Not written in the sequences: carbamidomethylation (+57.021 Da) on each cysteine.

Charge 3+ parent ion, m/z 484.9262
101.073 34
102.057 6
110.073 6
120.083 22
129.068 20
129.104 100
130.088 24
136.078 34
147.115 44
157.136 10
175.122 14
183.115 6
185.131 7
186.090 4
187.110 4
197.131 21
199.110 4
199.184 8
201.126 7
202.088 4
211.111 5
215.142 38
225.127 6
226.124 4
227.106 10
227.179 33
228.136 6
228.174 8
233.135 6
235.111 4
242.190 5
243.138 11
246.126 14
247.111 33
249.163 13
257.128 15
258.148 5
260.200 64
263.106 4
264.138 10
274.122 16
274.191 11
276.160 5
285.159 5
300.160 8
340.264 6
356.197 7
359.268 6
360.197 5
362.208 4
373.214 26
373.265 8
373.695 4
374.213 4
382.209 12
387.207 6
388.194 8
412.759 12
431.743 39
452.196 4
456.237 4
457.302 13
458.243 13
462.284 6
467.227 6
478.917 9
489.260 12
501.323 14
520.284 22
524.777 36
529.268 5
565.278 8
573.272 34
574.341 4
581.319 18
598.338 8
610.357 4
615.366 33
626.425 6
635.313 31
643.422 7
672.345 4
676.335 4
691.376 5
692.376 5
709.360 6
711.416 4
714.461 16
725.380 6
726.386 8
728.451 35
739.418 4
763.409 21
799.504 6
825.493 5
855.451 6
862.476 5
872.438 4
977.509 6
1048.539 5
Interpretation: QYIADVKDFPEK - confident
Monoisotopic mass: 1451.7296 Da
Precursor mass error: +18.6 ppm
Share of listed intensity explained: 47%
Peak annotations: 147.115 (y1); 276.160 (y2); 373.214 (y3); 187.110 (y3 2+); 520.284 (y4); 635.313 (y5); 763.409 (y6); 382.209 (y6 2+); 862.476 (y7); 431.743 (y7 2+); 977.509 (y8); 489.260 (y8 2+); 1048.539 (y9); 524.777 (y9 2+); 581.319 (y10 2+); 129.104 (y1-H2O); 130.088 (y1-NH3); 258.148 (y2-H2O); 373.695 (y6-NH3 2+); 274.122 (b2-H2O); 387.207 (b3-H2O); 388.194 (b3-NH3); 458.243 (b4-H2O); 573.272 (b5-H2O); 672.345 (b6-H2O); 101.073 (a1); 264.138 (a2); 478.917 (prec-H2O 3+); 300.160 (int(IAD)); 102.057 (imm(E)); 120.083 (imm(F)); 136.078 (imm(Y))
Probable second peptide in the scan: GAQAANVVKL (2+, m/z 485.79): 129.068 (b2); 257.128 (b3); 260.200 (y2); 359.268 (y3); 643.422 (y6); 714.461 (y7)

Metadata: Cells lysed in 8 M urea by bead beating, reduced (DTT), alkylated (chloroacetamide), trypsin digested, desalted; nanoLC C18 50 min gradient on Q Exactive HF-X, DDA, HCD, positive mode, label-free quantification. The peptides come from proteins digested with trypsin. Instrument: Q Exactive HF-X (fragmentation by HCD).